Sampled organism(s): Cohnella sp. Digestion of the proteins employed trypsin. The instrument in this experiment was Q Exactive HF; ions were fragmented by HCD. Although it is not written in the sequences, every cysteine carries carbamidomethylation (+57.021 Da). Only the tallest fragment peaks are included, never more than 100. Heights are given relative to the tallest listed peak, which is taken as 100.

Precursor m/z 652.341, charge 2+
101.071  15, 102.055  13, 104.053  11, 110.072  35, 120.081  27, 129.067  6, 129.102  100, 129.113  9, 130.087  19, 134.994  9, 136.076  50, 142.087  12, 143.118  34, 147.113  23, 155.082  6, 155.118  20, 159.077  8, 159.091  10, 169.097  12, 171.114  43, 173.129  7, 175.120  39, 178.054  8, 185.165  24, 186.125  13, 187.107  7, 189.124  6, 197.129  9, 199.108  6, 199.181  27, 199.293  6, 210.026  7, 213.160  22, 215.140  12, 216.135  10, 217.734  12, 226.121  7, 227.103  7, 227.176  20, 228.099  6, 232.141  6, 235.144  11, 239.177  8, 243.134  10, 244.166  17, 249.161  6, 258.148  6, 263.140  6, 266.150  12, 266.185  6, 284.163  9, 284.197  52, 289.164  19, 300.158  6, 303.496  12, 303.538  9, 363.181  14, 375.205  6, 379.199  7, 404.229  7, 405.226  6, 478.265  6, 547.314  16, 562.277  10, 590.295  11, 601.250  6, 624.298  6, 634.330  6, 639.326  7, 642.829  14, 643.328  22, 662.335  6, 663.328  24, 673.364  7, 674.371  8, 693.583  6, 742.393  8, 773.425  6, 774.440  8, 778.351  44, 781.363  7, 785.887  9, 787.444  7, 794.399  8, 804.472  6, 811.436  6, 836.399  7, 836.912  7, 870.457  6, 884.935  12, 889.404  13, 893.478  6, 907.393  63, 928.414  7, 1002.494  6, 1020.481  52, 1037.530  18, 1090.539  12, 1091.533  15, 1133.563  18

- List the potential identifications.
  GIILEDTAQGMR
Reliability: 0.99

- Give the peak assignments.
  101.071 immonium Q | 102.055 immonium E | 104.053 immonium M | 129.113 immonium R | 143.118 a2 | 171.114 b2 | 175.120 y1 | 266.185 b3-H2O | 284.197 b3 | 363.181 y3 | 562.277 y5 | 643.328 parent-H2O^2 | 663.328 y6 | 742.393 b7 | 778.351 y7 | 907.393 y8 | 1020.481 y9 | 1133.563 y10

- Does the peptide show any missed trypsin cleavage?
  None were missed.

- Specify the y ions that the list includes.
  y1, y3, y5, y6, y7, y8, y9 and y10.